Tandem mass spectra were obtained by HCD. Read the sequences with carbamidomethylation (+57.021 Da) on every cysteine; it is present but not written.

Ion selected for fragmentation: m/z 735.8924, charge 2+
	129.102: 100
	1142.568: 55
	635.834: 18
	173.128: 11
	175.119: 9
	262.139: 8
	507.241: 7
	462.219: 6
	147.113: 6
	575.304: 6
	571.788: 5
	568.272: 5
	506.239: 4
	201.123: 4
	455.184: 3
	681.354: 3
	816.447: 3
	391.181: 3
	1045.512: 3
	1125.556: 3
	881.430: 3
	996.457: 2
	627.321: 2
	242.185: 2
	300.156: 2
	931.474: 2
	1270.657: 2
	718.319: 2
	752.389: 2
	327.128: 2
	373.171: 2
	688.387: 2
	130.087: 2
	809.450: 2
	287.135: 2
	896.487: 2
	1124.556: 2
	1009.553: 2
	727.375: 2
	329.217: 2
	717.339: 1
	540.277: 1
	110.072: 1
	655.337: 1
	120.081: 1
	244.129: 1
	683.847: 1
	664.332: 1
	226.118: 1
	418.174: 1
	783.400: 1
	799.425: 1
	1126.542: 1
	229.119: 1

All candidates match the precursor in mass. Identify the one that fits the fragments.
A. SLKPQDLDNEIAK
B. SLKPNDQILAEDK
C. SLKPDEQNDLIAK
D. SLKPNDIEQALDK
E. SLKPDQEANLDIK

Option B. The number of matched b and y ions is 9 for A, 18 for B, 9 for C, 12 for D and 8 for E.

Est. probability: 99%
Fragment matches:
ion	m/z
y1-18	129.102
y1-17	130.087
y1	147.113
a2	173.128
b2	201.123
internal LK	242.185
y2-18	244.129
y2	262.139
internal PND	327.128
b3	329.217
y3-18	373.171
y3	391.181
internal PNDQ	455.184
y4	462.219
internal PNDQI	568.272
y10(2+)	571.788
y5	575.304
y11-17(2+)	627.321
y11(2+)	635.834
b6	655.337
internal PNDQIL	681.354
y6	688.387
prec-17(2+)	727.375
b7	783.400
y7-17	799.425
y7	816.447
b8	896.487
y8	931.474
y9	1045.512
y10-18	1124.556
y10	1142.568
y11	1270.657